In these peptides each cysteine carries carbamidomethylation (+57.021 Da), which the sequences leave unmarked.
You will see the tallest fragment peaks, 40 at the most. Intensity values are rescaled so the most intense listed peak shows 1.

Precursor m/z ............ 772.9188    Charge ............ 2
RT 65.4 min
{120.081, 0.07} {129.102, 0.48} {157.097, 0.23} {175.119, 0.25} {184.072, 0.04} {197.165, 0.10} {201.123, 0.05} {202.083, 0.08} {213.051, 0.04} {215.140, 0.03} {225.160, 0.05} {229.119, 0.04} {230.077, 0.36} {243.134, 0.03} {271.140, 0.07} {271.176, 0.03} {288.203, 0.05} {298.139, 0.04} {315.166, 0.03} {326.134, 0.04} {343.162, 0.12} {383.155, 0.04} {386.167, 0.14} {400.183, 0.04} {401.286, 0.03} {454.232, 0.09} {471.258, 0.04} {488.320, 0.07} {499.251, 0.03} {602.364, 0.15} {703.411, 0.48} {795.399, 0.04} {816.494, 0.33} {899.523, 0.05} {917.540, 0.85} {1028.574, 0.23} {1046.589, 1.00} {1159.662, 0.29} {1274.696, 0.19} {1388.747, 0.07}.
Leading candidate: GVNDLETLTNSLLR (firm, 99%)
Modified residues: none; Formula: C65H113N19O24; Monoisotopic mass: 1543.8206 Da; Precursor mass error: +1.6 ppm; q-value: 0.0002; Neutral mass: 1543.823 Da; Order not fixed by the main ion series: G1-V2
Fragment annotation: a_2 = 129.102, b_2 = 157.097, y_1 = 175.119, internal NS-H2O = 184.072, internal SL = 201.123, internal NS = 202.083, internal TL = 215.140, internal DL = 229.119, internal ND = 230.077, internal LE = 243.134, b_3 = 271.140, y_2-NH3 = 271.176, y_2 = 288.203, internal NSL = 315.166, internal NDL = 343.162, b_4 = 386.167, y_3 = 401.286, a_5 = 471.258, y_4 = 488.320, b_5 = 499.251, y_5 = 602.364, y_6 = 703.411, y_7 = 816.494, y_8-H2O = 899.523, y_8 = 917.540, y_9-H2O = 1028.574, y_9 = 1046.589, y_10 = 1159.662, y_11 = 1274.696, y_12 = 1388.747

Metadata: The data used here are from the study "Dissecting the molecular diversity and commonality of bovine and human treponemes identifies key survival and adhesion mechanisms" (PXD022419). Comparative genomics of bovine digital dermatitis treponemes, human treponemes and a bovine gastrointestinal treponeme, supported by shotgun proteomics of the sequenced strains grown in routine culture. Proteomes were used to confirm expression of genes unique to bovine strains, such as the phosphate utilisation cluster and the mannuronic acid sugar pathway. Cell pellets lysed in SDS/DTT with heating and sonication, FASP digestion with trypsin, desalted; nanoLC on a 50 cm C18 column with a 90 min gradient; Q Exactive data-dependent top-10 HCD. Sample details: organism: Treponema pedis; material: cell pellet. Digest: trypsin. The peptides were measured on Q Exactive.